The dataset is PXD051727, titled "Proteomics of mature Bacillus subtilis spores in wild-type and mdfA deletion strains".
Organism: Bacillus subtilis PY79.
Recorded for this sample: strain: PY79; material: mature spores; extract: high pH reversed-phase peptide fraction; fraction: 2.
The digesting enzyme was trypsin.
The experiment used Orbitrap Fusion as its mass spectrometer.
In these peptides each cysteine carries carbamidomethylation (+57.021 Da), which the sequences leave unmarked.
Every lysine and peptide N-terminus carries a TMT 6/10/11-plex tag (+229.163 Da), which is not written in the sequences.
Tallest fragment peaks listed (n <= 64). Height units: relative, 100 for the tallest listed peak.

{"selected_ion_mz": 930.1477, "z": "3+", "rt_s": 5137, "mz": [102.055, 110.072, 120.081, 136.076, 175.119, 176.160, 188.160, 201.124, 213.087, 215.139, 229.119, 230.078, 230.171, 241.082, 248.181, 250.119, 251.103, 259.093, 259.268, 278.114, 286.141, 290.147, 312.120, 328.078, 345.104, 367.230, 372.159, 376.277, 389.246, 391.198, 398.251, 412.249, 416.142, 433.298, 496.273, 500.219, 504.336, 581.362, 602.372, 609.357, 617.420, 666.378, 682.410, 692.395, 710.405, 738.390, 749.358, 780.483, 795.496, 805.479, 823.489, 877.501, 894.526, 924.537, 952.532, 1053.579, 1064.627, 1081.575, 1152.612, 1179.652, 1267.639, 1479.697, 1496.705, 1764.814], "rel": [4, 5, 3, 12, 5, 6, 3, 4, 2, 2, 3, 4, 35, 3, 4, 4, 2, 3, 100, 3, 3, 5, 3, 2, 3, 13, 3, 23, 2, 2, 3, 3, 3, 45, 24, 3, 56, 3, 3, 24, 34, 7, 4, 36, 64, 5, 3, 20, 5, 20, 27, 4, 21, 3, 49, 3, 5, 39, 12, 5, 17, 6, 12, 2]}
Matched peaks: 102.055 = Imm-E; 110.072 = Imm-H; 136.076 = Imm-Y; 201.124 = internal DL-28; 215.139 = internal LT; 229.119 = internal DL; 230.078 = internal DN; 230.171 = intact tag; 241.082 = internal EE-18; 250.119 = internal NY-28; 259.093 = internal EE; 278.114 = internal NY; 286.141 = internal LDG; 345.104 = internal DND; 367.230 = b1; 376.277 = y1; 391.198 = internal LNY; 412.249 = b5(2+); 416.142 = internal ADND; 433.298 = y2; 496.273 = b2; 504.336 = y3; 581.362 = a3; 609.357 = b3; 617.420 = y4; 682.410 = a4; 692.395 = b4-18; 710.405 = b4; 780.483 = y5; 795.496 = a5; 805.479 = b5-18; 823.489 = b5; 877.501 = y6-17; 894.526 = y6; 924.537 = a6; 952.532 = b6; 1053.579 = a7; 1064.627 = y8; 1081.575 = b7; 1152.612 = b8; 1179.652 = y9; 1267.639 = b9; 1496.705 = b11; 1764.814 = b14-17
Peptide: HELTIEEADNDLDGLNYLAGK
Certainty: 99%
Chemical formula: C116[13C]8H196N28[15N]2O42 | Monoisotopic mass: 2787.4332 Da | Mass error: -4.3 ppm | Matched intensity: 80% | Bond coverage: 18 of 20 | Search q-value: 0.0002 | Source protein: Glucose-6-phosphate isomerase (pgi, P80860)